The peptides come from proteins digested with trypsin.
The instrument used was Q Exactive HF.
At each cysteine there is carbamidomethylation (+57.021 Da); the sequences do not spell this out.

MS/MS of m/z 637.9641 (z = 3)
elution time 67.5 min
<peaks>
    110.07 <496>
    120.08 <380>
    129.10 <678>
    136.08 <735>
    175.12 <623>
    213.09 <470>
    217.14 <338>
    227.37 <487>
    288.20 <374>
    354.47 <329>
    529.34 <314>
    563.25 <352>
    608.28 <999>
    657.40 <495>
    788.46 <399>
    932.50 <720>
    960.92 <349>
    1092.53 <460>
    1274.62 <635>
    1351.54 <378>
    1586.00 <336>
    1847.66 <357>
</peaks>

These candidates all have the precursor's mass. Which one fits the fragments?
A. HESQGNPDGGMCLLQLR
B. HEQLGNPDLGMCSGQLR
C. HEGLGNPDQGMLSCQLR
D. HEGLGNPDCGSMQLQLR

Answer: D
b and y ions that find a matching peak: 3 for A, 2 for B, 4 for C and 7 for D.

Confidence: 0.99
Peak annotations:
y1: 175.12
y2: 288.20
y4: 529.34
y5: 657.40
y8: 932.50
y9: 1092.53
b6: 608.28
internal PD: 213.09
imm. H: 110.07